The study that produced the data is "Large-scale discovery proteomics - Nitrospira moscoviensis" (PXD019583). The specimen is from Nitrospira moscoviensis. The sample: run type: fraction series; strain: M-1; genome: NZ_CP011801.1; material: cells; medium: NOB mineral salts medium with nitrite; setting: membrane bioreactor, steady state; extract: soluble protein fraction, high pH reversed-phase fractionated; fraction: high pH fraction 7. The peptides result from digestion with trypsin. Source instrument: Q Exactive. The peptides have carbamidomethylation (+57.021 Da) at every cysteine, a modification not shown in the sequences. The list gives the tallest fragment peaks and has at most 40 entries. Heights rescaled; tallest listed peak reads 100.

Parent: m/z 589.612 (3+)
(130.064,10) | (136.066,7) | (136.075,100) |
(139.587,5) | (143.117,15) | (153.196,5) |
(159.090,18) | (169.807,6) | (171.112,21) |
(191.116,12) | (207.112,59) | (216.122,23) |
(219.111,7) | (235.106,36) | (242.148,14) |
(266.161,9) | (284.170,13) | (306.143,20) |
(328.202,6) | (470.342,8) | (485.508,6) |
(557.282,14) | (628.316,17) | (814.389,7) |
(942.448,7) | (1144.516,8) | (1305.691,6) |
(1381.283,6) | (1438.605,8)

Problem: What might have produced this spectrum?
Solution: YAAVAFSDQWASWHK
P(correct): 99%

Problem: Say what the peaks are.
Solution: imm(Y) (136.08) | int(AV-CO) (143.12) | imm(W) (159.09) | int(AV) (171.11) | int(AF-CO) (191.12) | a2 (207.11) | int(AF) (219.11) | b2 (235.11) | int(AAV) (242.15) | y2-H2O (266.16) | y2 (284.17) | b3 (306.14) | y4 (557.28) | y5 (628.32) | y6 (814.39) | y7 (942.45) | y9 (1144.52)

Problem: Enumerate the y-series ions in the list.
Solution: y2, y4, y5, y6, y7 and y9.

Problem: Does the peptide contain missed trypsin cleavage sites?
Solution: None.

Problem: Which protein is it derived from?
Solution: Uncharacterized protein (NITMOv2_1184, A0A0K2G9I3), residues 259 to 273.